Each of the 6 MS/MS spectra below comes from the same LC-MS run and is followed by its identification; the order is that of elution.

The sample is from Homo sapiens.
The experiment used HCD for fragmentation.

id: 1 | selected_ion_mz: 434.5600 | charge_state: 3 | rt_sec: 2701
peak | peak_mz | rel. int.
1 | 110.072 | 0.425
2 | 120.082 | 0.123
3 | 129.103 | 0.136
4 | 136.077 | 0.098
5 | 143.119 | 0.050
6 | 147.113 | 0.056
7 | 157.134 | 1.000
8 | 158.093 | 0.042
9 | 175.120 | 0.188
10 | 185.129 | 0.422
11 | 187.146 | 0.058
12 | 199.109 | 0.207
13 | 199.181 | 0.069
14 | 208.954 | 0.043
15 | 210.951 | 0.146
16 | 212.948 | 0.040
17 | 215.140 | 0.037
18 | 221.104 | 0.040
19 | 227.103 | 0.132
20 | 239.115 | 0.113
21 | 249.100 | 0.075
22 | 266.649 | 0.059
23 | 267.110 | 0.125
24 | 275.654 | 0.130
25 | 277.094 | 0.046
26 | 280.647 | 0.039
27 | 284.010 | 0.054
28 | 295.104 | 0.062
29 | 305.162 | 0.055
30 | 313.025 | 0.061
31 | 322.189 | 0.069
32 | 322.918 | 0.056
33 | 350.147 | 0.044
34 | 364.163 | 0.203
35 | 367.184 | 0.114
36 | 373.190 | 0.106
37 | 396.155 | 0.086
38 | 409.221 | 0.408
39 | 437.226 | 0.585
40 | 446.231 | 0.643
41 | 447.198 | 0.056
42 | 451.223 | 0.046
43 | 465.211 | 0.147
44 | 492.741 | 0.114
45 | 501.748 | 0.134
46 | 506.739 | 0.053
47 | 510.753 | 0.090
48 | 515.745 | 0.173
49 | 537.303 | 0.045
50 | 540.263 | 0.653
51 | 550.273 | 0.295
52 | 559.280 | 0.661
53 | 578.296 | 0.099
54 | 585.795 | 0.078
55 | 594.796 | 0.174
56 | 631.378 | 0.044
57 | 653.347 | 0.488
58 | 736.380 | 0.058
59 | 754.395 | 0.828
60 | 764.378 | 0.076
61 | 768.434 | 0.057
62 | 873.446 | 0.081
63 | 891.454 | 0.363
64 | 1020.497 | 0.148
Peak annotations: y1 +R at 175.120, y2 +F at 322.189, y3 +S at 409.221, y4 +M at 540.263, y5 +L at 653.347, y6 +T at 754.395, y7 +H at 891.454, y7^2 at 446.231, y8 +E at 1020.497, y8^2 at 510.753, y9^2 +P at 559.280, y9^3 at 373.190, y10^2 +A at 594.796, b2 +LA at 185.129, y1-NH3 at 158.093, y2-NH3 at 305.162, y6-H2O at 736.380, y7-H2O at 873.446, y7-H2O^2 at 437.226, y8-H2O^2 at 501.748, y9-H2O^2 at 550.273, y10-H2O^2 at 585.795, a2 at 157.134, internal-TL-CO at 187.146, internal-PE-CO at 199.109, internal-TL at 215.140, internal-HT-H2O at 221.104, internal-PE at 227.103, internal-HT at 239.115, internal-EH-H2O at 249.100, internal-EH at 267.110, internal-PEH at 364.163, internal-PEHT at 465.211, internal-PEHTL at 578.296, imm H at 110.072, imm F at 120.082
Best hit: LAPEHTLMSFR
Confidence in the match: 90%
Close rivals: nothing close
PTMs: none; Neutral mass: 1300.658 Da; Order not fixed by the main ion series: none

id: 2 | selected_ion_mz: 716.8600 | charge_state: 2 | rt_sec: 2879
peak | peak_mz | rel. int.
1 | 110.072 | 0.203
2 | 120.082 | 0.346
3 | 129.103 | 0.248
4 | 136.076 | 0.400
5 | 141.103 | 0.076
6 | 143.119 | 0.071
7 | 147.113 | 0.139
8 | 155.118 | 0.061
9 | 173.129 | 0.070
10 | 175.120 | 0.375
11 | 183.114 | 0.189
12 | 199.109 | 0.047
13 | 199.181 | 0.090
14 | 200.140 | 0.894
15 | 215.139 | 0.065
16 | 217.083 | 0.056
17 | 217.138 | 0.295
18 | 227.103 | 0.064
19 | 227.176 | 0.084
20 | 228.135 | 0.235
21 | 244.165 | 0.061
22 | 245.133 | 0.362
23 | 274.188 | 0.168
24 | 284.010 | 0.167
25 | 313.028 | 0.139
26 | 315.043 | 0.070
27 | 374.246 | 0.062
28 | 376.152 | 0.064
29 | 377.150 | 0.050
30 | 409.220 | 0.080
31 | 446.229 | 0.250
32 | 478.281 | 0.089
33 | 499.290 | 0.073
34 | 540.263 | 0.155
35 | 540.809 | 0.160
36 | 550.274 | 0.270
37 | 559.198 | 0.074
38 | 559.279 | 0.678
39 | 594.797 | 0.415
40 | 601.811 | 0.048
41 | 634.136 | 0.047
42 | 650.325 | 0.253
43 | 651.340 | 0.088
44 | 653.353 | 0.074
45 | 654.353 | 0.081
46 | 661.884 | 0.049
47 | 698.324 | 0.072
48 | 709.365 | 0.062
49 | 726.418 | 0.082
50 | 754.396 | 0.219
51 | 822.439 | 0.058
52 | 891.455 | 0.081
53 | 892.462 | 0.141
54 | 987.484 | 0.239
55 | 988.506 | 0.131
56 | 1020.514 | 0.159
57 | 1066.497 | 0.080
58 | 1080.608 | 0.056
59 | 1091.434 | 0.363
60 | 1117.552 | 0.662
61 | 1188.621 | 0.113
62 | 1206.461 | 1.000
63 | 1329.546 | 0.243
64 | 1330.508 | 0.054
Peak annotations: y1 +R at 175.120, y3 +SF at 409.220, y4 +M at 540.263, y5 +L at 653.353, y6 +T at 754.396, y7 +H at 891.455, y7^2 at 446.229, y9 +PE at 1117.552, y9^2 at 559.279, y10^2 +A at 594.797, y11^2 +L at 651.340, b2 +ML at 245.133, y9-H2O^2 at 550.274, a2 at 217.138, imm H at 110.072, imm F at 120.082
Best hit: MLAPEHTLMSFR
Confidence in the match: 99%
Close rivals: nothing close
PTMs: none; Neutral mass: 1431.705 Da; Order not fixed by the main ion series: P4-E5, S10-F11

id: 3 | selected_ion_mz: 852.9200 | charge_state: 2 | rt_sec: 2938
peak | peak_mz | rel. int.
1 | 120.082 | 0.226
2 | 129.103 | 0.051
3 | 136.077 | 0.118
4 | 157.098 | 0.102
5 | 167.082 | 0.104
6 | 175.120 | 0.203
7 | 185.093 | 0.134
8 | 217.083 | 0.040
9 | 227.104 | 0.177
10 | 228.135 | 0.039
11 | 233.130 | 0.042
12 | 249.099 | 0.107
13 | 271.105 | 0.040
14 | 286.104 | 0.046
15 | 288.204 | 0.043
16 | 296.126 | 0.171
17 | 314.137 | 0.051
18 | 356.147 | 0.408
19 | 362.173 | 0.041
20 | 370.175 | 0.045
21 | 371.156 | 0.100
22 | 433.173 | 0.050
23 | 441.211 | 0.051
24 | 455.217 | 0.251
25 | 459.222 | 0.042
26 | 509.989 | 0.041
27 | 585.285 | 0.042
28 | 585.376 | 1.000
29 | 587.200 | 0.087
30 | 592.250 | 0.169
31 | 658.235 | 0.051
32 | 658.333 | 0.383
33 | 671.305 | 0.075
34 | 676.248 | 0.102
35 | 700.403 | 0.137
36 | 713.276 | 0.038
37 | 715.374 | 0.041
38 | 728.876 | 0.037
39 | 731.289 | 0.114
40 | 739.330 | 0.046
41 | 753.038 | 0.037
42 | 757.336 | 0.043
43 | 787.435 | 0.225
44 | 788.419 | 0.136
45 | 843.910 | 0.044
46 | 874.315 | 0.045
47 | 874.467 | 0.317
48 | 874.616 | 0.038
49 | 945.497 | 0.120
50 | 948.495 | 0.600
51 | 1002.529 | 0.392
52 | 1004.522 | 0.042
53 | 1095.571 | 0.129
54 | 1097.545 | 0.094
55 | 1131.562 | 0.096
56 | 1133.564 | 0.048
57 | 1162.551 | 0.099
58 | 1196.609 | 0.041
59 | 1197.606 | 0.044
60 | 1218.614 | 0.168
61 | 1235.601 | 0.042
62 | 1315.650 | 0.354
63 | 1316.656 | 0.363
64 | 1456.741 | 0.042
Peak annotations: y1 +R at 175.120, y2 +L at 288.204, y5 +PVT at 585.376, y6 +D at 700.403, y7 +S at 787.435, y8 +S at 874.467, y9 +A at 945.497, y10 +G at 1002.529, y11 +E at 1131.562, y12 +S at 1218.614, y13 +P at 1315.650, y13^2 at 658.333, y15^2 +FL at 788.419, internal-PS-CO at 157.098, internal-PS-H2O at 167.082, internal-PS at 185.093, internal-SE at 217.083, internal-PSE-H2O at 296.126, internal-PSE at 314.137, internal-PSEG at 371.156, imm F at 120.082, y13 isotope at 1316.656
Best hit: (ac)-SFLPSEGASSDPVTLR
Confidence in the match: 90%
Close rivals: nothing close
PTMs: acetylation on the N-terminus; Neutral mass: 1703.825 Da; Order not fixed by the main ion series: F2-L3, P12-T14

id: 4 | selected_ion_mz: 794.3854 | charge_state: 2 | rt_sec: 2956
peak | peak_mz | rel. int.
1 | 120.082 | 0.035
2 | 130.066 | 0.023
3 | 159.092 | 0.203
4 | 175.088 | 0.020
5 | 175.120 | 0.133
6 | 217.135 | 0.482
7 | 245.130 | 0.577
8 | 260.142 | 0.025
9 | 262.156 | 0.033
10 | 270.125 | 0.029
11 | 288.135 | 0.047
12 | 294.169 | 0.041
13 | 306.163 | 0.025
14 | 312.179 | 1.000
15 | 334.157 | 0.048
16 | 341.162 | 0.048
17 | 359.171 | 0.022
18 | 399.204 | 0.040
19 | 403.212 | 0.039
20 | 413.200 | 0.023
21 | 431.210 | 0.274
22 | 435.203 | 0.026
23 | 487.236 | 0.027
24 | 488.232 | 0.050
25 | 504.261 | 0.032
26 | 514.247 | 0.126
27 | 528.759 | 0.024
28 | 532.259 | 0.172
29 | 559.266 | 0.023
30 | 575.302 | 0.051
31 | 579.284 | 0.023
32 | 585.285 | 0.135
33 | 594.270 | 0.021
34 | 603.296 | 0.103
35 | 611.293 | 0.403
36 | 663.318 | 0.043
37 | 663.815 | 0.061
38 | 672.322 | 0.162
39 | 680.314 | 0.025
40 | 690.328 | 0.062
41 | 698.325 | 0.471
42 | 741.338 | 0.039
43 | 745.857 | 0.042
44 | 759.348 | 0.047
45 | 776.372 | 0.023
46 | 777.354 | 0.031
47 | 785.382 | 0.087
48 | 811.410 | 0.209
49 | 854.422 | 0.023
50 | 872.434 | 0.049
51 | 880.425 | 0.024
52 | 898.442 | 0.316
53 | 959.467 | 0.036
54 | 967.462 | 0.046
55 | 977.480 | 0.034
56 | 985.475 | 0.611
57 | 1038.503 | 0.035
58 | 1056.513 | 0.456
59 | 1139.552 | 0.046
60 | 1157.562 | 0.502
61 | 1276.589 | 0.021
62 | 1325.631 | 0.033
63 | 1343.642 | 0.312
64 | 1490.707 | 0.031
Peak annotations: y1 +R at 175.120, y2 +H at 312.179, y5 +PSD at 611.293, y6 +S at 698.325, y7 +L at 811.410, y8 +S at 898.442, y9 +S at 985.475, y10 +A at 1056.513, y10^2 at 528.759, y11 +T at 1157.562, y11^2 at 579.284, y12 +W at 1343.642, y12^2 at 672.322, y13 +F at 1490.707, y13^2 at 745.857, b2 +PF at 245.130, b3 +W at 431.210, b4 +T at 532.259, b5 +A at 603.296, b6 +S at 690.328, b7 +S at 777.354, b9 +LS at 977.480, b12 +PSD at 1276.589, y2-H2O at 294.169, y5-NH3 at 594.270, y6-H2O at 680.314, y8-H2O at 880.425, y9-H2O at 967.462, y10-H2O at 1038.503, y11-H2O at 1139.552, y12-H2O at 1325.631, y12-H2O^2 at 663.318, y12-NH3^2 at 663.815, b3-H2O at 413.200, b5-H2O at 585.285, b7-H2O at 759.348, b8-H2O at 872.434, b9-H2O at 959.467, a2 at 217.135, a3 at 403.212, a4 at 504.261, a5 at 575.302, precursor-H2O^2 at 785.382, internal-WT-CO at 260.142, internal-WT-H2O at 270.125, internal-WT at 288.135, internal-FW-CO at 306.163, internal-FW at 334.157, internal-WTA-H2O at 341.162, internal-WTA at 359.171, internal-FWT at 435.203, imm F at 120.082, imm W at 159.092
Best hit: PFWTASSLSPSDHR
Confidence in the match: 99%
Close rivals: nothing close
PTMs: none; Neutral mass: 1586.756 Da; Order not fixed by the main ion series: P10-D12

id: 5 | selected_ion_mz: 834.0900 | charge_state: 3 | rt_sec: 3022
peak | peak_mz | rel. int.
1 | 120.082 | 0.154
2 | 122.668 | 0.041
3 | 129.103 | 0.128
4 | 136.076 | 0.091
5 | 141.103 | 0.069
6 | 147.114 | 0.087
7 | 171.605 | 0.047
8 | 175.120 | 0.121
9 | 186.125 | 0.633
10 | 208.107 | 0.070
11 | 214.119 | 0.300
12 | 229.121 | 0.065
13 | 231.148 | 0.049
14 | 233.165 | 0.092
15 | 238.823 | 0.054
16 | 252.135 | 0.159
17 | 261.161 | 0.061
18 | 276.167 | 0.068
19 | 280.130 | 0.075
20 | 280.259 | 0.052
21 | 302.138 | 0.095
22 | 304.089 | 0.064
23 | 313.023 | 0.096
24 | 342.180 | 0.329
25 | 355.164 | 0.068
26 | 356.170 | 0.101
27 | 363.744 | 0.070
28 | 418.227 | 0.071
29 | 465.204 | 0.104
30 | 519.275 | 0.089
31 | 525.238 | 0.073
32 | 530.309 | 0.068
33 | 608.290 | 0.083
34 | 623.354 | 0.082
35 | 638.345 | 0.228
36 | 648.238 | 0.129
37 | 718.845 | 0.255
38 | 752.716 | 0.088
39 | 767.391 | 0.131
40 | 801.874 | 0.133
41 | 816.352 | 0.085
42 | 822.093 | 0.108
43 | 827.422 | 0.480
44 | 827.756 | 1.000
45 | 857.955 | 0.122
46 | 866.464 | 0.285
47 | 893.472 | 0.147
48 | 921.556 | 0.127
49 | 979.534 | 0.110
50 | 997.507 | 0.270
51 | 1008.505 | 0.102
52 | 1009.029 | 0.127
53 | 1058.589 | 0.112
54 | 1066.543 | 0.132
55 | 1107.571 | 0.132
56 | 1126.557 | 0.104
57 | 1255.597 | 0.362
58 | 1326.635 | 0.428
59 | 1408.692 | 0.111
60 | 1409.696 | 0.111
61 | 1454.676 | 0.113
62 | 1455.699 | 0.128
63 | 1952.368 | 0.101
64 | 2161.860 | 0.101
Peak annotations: y1 +K at 147.114, y6 at 638.345, y7 +E at 767.391, y8 +V at 866.464, y9 +M at 997.507, y10 +E at 1126.557, y11 +E at 1255.597, y12 +A at 1326.635, y13 +Q at 1454.676, b11^2 at 623.354, y1-H2O at 129.103, y13-H2O^2 at 718.845, internal-NVQ at 342.180, imm F at 120.082
Best hit: (carb)-ARVHGLRNVQAEEMVEFSSGLK
Confidence in the match: 90%
Close rivals: nothing close
PTMs: carbamylation on the N-terminus; Neutral mass: 2499.248 Da; Order not fixed by the main ion series: A1-V9, F17-L21

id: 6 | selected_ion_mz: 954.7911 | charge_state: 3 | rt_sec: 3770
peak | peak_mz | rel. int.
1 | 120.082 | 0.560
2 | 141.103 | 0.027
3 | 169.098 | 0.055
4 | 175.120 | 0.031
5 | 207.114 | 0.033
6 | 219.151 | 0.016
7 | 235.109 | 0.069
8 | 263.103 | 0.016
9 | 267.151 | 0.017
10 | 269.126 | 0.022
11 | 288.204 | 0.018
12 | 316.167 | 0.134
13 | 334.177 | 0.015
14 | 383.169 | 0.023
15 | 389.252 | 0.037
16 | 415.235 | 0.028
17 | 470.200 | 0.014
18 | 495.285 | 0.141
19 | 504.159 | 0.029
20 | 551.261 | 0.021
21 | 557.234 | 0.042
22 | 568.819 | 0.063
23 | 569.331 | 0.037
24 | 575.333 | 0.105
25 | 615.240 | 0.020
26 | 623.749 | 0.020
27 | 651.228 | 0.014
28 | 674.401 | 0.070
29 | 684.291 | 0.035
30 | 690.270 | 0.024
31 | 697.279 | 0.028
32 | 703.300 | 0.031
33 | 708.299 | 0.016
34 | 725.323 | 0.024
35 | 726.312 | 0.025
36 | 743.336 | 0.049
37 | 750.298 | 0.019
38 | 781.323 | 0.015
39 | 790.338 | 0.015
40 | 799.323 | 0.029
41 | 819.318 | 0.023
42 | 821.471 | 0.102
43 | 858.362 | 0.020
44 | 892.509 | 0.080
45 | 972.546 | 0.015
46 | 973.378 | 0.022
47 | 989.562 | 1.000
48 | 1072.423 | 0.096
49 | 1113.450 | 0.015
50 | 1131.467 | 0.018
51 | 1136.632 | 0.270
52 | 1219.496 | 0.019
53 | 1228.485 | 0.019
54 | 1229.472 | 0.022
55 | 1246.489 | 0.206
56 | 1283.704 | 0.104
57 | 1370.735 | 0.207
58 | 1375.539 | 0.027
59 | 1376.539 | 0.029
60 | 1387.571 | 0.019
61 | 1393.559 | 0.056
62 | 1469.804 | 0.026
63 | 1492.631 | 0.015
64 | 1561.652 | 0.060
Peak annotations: y1 +R at 175.120, y2 +L at 288.204, y3 +T at 389.252, y4 +W at 575.333, y5 +V at 674.401, y6 +F at 821.471, y7 +A at 892.509, y8 +P at 989.562, y8^2 at 495.285, y9 +F at 1136.632, y9^2 at 568.819, y10 +F at 1283.704, y11 +S at 1370.735, y12 +V at 1469.804, b6 at 557.234, b8 +SV at 743.336, b9 +D at 858.362, b12 +DSA at 1131.467, b13 +D at 1246.489, b14 +F at 1393.559, b15 +V at 1492.631, b8-H2O at 725.323, b8-NH3 at 726.312, b12-H2O at 1113.450, b13-H2O at 1228.485, b13-NH3 at 1229.472, b14-H2O at 1375.539, b14-NH3 at 1376.539, b16-H2O at 1561.652, internal-PA-CO at 141.103, internal-PA at 169.098, internal-SF-CO at 207.114, internal-SF at 235.109, internal-DF at 263.103, internal-PGN at 269.126, internal-FPA at 316.167, internal-FVS at 334.177, internal-PGNN at 383.169, internal-PAFV at 415.235, internal-PGNNS at 470.200, imm F at 120.082
Best hit: SSPGNNSVDDSADFVSFFPAFVWTLR
Confidence in the match: 99%
Close rivals: nothing close
PTMs: none; Neutral mass: 2861.351 Da; Order not fixed by the main ion series: S1-N6, S7-V8, D10-A12